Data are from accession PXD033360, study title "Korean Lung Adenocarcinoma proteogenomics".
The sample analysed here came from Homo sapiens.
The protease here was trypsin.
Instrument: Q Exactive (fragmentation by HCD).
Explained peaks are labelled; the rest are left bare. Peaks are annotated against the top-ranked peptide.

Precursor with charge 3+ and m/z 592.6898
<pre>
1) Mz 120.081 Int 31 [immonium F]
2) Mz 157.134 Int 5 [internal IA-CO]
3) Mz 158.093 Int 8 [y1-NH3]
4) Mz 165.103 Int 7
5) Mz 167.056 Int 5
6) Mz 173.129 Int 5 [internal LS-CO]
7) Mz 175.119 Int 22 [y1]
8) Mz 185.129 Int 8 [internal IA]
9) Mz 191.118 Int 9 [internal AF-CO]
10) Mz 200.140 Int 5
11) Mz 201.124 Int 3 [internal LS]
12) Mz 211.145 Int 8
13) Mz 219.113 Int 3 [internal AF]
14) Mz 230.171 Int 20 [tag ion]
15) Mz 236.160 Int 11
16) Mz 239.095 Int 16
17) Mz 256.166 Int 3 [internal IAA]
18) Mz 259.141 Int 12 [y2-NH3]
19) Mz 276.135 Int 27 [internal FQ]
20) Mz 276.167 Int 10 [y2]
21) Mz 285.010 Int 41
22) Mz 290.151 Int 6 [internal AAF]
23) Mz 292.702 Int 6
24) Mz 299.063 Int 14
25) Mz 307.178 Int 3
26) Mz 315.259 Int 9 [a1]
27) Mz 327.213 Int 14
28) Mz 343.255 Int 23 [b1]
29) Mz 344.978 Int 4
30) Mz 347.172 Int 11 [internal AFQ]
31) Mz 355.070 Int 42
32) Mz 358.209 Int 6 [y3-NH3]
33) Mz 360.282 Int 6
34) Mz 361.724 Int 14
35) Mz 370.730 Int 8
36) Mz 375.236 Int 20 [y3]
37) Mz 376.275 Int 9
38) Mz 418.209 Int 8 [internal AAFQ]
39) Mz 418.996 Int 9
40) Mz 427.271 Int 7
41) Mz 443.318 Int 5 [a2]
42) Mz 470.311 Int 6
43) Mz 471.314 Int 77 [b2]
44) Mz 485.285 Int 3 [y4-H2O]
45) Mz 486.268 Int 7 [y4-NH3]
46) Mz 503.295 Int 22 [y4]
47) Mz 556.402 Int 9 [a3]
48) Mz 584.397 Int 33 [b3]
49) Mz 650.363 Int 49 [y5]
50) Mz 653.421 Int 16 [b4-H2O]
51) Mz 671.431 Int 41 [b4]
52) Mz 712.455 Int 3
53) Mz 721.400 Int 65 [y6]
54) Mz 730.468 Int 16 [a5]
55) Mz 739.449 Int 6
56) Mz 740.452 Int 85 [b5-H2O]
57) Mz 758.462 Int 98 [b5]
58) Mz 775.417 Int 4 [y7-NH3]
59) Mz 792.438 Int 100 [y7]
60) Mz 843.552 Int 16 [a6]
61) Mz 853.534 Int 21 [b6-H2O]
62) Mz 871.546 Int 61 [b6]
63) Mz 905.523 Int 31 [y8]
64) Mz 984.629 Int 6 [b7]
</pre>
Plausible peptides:
1) [TMT6plex]-IQLSSLIAAFQVTR, almost certain, 99%
Modified residues: a TMT 6/10/11-plex tag on the N-terminus
Elemental formula: C78[13C]4H139N20[15N]O22
Theoretical neutral mass: 1775.0508 Da
Share of listed intensity explained: 81%
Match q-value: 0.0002
Protein: Replication factor C subunit 5 (RFC5, P40937)
Position in protein: 320-333